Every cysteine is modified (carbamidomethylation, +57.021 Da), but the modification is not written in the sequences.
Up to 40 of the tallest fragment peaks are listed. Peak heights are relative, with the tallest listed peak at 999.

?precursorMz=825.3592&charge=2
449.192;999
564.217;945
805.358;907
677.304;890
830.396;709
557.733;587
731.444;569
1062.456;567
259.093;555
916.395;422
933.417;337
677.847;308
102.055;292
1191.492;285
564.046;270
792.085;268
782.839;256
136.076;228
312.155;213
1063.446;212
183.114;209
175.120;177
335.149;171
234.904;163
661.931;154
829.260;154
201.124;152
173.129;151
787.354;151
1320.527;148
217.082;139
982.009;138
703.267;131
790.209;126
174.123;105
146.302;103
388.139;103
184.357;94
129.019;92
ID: LSEEEEQQLDNCR
Confidence: confident
PTMs: only the fixed ones
Calculated monoisotopic mass: 1648.6999 Da
Explained intensity: 62%
Bond coverage: 11 of 12
Protein: T. brucei spp.-specific protein (Tb08.28A12.140, Q57WL8)
Neutral mass: 1648.704 Da
Annotation:
102.055	imm(E)
173.129	a2
175.120	y1
183.114	b2-H2O
201.124	b2
217.082	internal-SE
259.093	internal-EE
312.155	b3-H2O
335.149	y2
449.192	y3
564.217	y4
677.304	y5
787.354	y6-H2O
805.358	y6
916.395	y7-NH3
933.417	y7
1062.456	y8
1191.492	y9
1320.527	y10

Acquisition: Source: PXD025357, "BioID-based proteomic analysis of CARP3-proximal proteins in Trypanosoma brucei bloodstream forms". Origin (species): Trypanosoma brucei. Sample details: material: cells; time: bloodstream form. Protein cleavage by trypsin. Tandem mass spectra were obtained on Q Exactive. Fragment m/z values are singly charged equivalents where a charge could be assigned, and as recorded otherwise.